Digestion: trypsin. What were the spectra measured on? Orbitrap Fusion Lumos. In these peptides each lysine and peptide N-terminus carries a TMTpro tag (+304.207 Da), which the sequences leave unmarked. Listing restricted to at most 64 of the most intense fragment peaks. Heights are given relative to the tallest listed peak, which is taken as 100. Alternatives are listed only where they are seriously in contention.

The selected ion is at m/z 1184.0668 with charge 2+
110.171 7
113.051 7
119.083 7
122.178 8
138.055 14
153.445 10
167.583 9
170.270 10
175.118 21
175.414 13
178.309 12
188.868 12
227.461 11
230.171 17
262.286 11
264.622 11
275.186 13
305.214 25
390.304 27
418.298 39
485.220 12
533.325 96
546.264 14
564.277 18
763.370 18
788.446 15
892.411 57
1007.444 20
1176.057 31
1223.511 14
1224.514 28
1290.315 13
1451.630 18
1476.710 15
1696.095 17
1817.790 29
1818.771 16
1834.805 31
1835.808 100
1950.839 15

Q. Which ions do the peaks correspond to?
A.
y(1)	175.118
y(5)	564.277
y(7)	763.370
y(8)	892.411
y(9)	1007.444
y(11)	1223.511
y(17)	1834.805
b(1)	418.298
b(2)	533.325
b(5)	788.446
y(5)-H2O	546.264
y(17)-NH3	1817.790
a(1)	390.304
whole tag	305.214

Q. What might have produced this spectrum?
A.
- LDGPTENISEDEAQSSSQR (99%)